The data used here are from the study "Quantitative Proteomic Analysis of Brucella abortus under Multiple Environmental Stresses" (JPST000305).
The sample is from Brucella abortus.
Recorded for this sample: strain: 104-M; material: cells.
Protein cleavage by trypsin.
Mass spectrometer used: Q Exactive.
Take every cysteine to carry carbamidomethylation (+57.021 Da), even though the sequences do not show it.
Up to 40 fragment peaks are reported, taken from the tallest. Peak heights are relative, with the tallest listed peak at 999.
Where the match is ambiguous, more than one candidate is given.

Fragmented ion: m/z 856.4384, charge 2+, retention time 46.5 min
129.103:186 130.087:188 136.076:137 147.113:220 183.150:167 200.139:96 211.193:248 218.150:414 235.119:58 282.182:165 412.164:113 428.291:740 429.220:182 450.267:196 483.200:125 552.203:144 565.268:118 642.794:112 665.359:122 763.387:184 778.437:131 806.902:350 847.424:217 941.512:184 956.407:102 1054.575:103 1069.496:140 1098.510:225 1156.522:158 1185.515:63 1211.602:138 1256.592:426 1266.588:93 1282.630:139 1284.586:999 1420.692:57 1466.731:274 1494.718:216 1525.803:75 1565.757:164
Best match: VSGGNDQLYLSQPLAK with a sodium ion in place of a proton (+21.982 Da); the site is not settled
ID confidence: 90%
Competing matches: none found
Protein: Chaperone protein ClpB (clpB, Q57B27) | Species: Brucella abortus
Fragment ions: 147.11 y1, 218.15 y2, 428.29 y4, 763.39 y14++, 806.90 y15++, 552.20 b6, 956.41 b9, 1069.50 b10, 1156.52 b11, 1284.59 b12, 1494.72 b14, 1565.76 b15, 129.10 y1-H2O, 130.09 y1-NH3, 200.14 y2-H2O, 1256.59 a12, 1466.73 a14, 847.42 parent-H2O++, 282.18 int PLA, 136.08 imm. Y